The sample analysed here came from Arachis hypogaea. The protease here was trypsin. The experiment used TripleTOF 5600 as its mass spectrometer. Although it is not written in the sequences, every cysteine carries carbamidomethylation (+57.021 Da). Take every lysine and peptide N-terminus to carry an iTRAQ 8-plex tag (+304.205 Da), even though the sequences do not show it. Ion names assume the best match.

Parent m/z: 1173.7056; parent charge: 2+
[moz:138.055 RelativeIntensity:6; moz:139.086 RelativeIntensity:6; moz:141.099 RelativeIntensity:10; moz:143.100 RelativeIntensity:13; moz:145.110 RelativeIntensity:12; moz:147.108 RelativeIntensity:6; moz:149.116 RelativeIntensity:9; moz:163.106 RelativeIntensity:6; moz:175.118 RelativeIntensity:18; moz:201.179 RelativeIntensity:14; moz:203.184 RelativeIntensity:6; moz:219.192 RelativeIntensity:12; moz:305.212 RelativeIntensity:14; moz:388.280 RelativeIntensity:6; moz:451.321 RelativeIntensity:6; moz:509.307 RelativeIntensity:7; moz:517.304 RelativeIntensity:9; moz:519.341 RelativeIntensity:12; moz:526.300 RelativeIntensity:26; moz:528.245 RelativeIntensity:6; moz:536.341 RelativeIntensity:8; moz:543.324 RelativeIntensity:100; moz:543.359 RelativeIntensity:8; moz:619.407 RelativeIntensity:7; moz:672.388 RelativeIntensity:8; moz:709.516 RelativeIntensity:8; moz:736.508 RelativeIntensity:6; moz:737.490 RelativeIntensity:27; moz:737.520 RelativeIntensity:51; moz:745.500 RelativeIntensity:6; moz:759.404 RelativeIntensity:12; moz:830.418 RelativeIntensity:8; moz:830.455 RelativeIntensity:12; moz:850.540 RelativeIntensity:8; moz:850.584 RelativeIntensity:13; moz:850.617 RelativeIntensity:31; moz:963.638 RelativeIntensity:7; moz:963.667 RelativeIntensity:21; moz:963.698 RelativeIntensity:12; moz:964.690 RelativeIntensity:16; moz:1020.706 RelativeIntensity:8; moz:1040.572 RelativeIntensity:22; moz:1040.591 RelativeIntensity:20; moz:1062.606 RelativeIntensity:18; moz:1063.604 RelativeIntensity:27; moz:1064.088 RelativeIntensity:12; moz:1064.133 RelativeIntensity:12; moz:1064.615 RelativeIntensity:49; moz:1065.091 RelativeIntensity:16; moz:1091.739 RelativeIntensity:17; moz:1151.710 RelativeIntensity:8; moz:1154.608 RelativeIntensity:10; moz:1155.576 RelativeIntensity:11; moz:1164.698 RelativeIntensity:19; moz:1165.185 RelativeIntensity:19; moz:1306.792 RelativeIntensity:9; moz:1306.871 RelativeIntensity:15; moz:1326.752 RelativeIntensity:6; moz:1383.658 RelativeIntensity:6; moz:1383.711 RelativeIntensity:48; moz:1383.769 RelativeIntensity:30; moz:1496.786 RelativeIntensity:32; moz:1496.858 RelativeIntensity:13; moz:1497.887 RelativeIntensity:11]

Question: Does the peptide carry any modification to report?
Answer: No, there is none to report.

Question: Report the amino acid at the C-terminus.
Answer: R (arginine).

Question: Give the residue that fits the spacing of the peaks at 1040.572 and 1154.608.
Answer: The gap amounts to 114.036; the matching residue is asparagine (N) at residue mass 114.043.

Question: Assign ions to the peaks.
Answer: 175.118 is y1, 543.324 is y5, 759.404 is y7, 1040.572 is y10, 1154.608 is y11, 1383.711 is y14, 1496.786 is y15, 737.520 is b1, 850.584 is b2, 963.667 is b3, 1020.706 is b4, 1091.739 is b5, 526.300 is y5-NH3, 709.516 is a1, 1164.698 is p-H2O++, 1165.185 is p-NH3++, 305.212 is tag ion

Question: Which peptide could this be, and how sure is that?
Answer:
  KLIGATNPLASEPGTIR | secure

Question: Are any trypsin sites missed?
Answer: Yes: after K1 (1 in all).

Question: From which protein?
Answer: Nucleoside diphosphate kinase (Ahy_A09g045992, Q45W80), residues 87 to 103; it is shared, with other genes numbering 1.

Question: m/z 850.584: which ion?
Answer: m/z 850.584 is labelled b2, which refers to the first 2 residues (KL), charge 1+.